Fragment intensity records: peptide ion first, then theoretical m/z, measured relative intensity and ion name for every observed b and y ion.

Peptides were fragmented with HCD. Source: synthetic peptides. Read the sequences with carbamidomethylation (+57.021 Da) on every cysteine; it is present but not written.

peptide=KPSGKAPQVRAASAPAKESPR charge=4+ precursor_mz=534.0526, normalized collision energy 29
157.097 (15) [b3++] 175.119 (28) [y1] 226.155 (130) [b2]
272.172 (24) [y2] 308.674 (126) [y5++] 344.193 (28) [y6++]
359.204 (150) [y3] 370.208 (22) [b4] 392.719 (227) [y7++]
428.238 (11) [y8++] 450.593 (82) [b14+++] 482.944 (9) [b15+++]
488.246 (414) [y4] 498.303 (19) [b5] 506.623 (20) [b16+++]
522.290 (59) [y15+++] 542.791 (11) [y11++] 545.969 (81) [y16+++]
549.321 (24) [b17+++] 569.341 (12) [b6] 588.667 (44) [y17+++]
592.336 (63) [b18+++] 607.674 (123) [y18+++] 616.341 (164) [y5]
621.346 (16) [b19+++] 636.685 (489) [y19+++] 639.867 (42) [b13++]
666.393 (84) [b7] 669.036 (1000) [y20+++] 675.386 (492) [b14++]
687.378 (98) [y6] 723.912 (21) [b15++] 759.431 (326) [b16++]
782.931 (123) [y15++] 784.431 (53) [y7] 818.450 (78) [y16++]
911.008 (24) [y18++] 954.524 (42) [y19++]

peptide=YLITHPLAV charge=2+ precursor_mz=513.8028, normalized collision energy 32
118.086 (196) [y1] 189.123 (188) [y2] 277.155 (564) [b2]
302.207 (45) [y3] 390.239 (22) [b3] 399.260 (736) [y4]
419.745 (21) [b7++] 536.319 (179) [y5] 628.345 (117) [b5]
637.367 (268) [y6] 725.398 (37) [b6] 750.451 (1000) [y7]
838.482 (99) [b7] 863.535 (363) [y8] 909.519 (80) [b8]

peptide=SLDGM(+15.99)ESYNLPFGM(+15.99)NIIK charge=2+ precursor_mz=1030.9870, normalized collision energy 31
147.113 (127) [y1] 201.123 (99) [b2] 260.197 (110) [y2]
373.172 (54) [b4] 373.281 (31) [y3] 487.324 (86) [y4]
520.207 (49) [b5] 634.359 (23) [y5] 649.250 (60) [b6]
691.381 (178) [y6] 736.282 (51) [b7] 838.449 (43) [y7]
899.345 (28) [b8] 935.502 (1000) [y8] 1048.586 (201) [y9]
1126.472 (76) [b10] 1162.629 (118) [y10] 1325.692 (91) [y11]
1412.724 (79) [y12] 1541.767 (56) [y13]

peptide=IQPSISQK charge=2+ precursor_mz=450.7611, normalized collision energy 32
147.113 (32) [y1] 242.150 (243) [b2] 275.171 (46) [y2]
281.663 (1) [y5++] 330.190 (125) [y6++] 362.203 (207) [y3]
475.287 (67) [y4] 562.320 (104) [y5] 659.372 (1000) [y6]
787.431 (2) [y7]

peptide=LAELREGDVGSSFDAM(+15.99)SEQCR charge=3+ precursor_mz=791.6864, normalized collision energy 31
175.119 (253) [y1] 185.128 (280) [b2] 314.171 (113) [b3]
335.150 (197) [y2] 463.208 (447) [y3] 592.251 (379) [y4]
679.283 (1000) [y5] 774.370 (99) [b15++] 826.318 (471) [y6]
884.447 (993) [b8] 897.355 (486) [y7] 983.516 (398) [b9]
1012.382 (537) [y8] 1040.537 (313) [b10] 1127.569 (206) [b11]
1159.451 (222) [y9] 1214.601 (337) [b12] 1476.697 (160) [b14]

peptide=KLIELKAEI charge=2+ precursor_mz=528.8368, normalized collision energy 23
132.102 (104) [y1] 242.186 (325) [b2] 261.145 (73) [y2]
332.182 (68) [y3] 355.270 (189) [b3] 398.768 (36) [b7++]
460.277 (155) [y4] 463.289 (769) [b8++] 464.789 (29) [y8++]
484.313 (109) [b4] 573.361 (240) [y5] 597.397 (240) [b5]
702.403 (358) [y6] 725.492 (203) [b6] 796.529 (178) [b7]
815.487 (1000) [y7] 925.572 (96) [b8] 928.571 (725) [y8]

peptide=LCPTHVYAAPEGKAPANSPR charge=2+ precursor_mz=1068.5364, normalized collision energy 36
274.122 (298) [b2] 609.281 (265) [b5] 641.337 (348) [y6]
708.350 (289) [b6] 712.374 (152) [y7] 871.413 (123) [b7]
897.490 (295) [y9] 1123.585 (872) [y11] 1194.623 (517) [y12]
1265.660 (458) [y13] 1428.723 (1000) [y14] 1527.791 (260) [y15]

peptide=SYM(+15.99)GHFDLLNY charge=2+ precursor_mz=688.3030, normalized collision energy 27
182.081 (304) [y1] 251.103 (83) [b2] 296.124 (642) [y2]
398.138 (13) [b3] 409.208 (62) [y3] 427.661 (41) [b7++]
484.203 (87) [b8++] 540.745 (97) [b9++] 592.218 (75) [b5]
597.766 (139) [b10++] 739.287 (71) [b6] 854.314 (207) [b7]
967.398 (870) [b8] 978.468 (23) [y8] 1080.482 (1000) [b9]
1125.503 (39) [y9] 1194.525 (243) [b10]

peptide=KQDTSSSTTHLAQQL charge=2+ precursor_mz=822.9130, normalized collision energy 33
132.102 (82) [y1] 257.161 (258) [b2] 260.160 (512) [y2]
372.188 (373) [b3] 388.219 (143) [y3] 459.256 (77) [y4]
473.235 (86) [b4] 537.247 (1000) [b10++] 560.267 (52) [b5]
572.340 (49) [y5] 593.789 (684) [b11++] 629.307 (873) [b12++]
647.299 (75) [b6] 693.336 (738) [b13++] 709.399 (253) [y6]
734.332 (37) [b7] 757.366 (395) [b14++] 758.866 (23) [y14++]
810.447 (93) [y7] 835.379 (79) [b8] 911.495 (58) [y8]
936.427 (339) [b9] 998.527 (62) [y9] 1073.486 (276) [b10]
1085.559 (65) [y10] 1172.591 (95) [y11] 1186.570 (332) [b11]
1257.607 (349) [b12] 1273.638 (112) [y12] 1385.666 (96) [b13]
1388.665 (145) [y13]

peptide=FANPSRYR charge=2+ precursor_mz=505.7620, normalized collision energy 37
175.119 (824) [y1] 219.113 (1000) [b2] 333.156 (187) [b3]
338.182 (176) [y2] 339.688 (721) [y5++] 396.709 (457) [y6++]
432.228 (564) [y7++] 494.283 (39) [y3] 581.315 (73) [y4]
673.342 (177) [b6] 678.368 (527) [y5] 792.411 (151) [y6]